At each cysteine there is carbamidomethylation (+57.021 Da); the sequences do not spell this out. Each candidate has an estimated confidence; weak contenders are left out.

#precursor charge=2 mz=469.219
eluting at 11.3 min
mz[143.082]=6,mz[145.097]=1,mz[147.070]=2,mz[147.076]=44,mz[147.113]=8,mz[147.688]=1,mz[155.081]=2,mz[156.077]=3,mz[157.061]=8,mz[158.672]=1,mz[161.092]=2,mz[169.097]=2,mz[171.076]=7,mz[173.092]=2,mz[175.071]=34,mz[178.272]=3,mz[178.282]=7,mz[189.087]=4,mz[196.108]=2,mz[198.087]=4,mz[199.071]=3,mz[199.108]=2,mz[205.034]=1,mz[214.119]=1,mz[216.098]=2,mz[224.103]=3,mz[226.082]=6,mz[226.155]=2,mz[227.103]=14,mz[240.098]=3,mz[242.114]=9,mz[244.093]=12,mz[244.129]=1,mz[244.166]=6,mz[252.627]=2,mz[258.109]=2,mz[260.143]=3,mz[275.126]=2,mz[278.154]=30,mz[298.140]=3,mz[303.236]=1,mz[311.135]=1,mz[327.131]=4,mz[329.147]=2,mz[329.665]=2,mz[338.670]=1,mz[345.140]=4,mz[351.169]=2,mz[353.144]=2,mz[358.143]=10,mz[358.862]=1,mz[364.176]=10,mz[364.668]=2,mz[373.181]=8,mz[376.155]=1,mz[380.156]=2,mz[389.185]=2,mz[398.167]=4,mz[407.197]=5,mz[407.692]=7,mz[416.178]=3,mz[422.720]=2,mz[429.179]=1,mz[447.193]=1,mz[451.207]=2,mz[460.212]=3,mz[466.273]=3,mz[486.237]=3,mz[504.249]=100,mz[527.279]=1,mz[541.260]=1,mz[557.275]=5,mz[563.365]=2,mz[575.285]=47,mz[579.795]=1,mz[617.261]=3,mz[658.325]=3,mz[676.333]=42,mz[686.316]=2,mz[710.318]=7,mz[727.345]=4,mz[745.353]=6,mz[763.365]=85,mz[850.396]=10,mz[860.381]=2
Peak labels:
- TA-CO internal, 145.097
- a2, 147.076
- y1, 147.113
- TA-H2O internal, 155.081
- b2-H2O, 157.061
- ST-CO internal, 161.092
- AP internal, 169.097
- ST-H2O internal, 171.076
- TA internal, 173.092
- b2, 175.071
- ST internal, 189.087
- PE-CO internal, 199.108
- PE internal, 227.103
- b3-H2O, 244.093
- y4²⁺, 252.627
- y2-H2O, 260.143
- y2, 278.154
- APE internal, 298.140
- y6-H2O²⁺, 329.665
- y6²⁺, 338.670
- b4-H2O, 345.140
- PEM internal, 358.143
- y7-H2O²⁺, 373.181
- y3-H2O, 389.185
- y3, 407.197
- b5-H2O, 416.178
- APEM internal, 429.179
- parent-H2O²⁺, 460.212
- y4-H2O, 486.237
- y4, 504.249
- y5-H2O, 557.275
- y5, 575.285
- y6-H2O, 658.325
- y6, 676.333
- y7-H2O, 745.353
- y7, 763.365
- y8, 850.396
Suggested sequence: SSSTAPEMK (confident, 99%)
Mods: none
Elemental formula: C37H64N10O16S
Calculated monoisotopic mass: 936.4222 Da
Share of listed intensity explained: 79%
Cleavages seen: 8 of 8
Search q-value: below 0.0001
Neutral mass: 936.423 Da

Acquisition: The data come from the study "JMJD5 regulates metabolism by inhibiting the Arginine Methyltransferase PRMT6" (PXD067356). The study covers Homo sapiens and Mus musculus. The study asks how the dioxygenase JMJD5 acts on its targets and identifies arginine hydroxylation of ISY1, which then inhibits PRMT6. These runs analyse ISY1 in the presence of wild-type or catalytically dead JMJD5, in triplicate, presumably to detect the JMJD5-dependent hydroxylation. Experimental condition: genotype: JMJD5 wild type. The sample was digested using trypsin. Instrument: Orbitrap Fusion Lumos, HCD.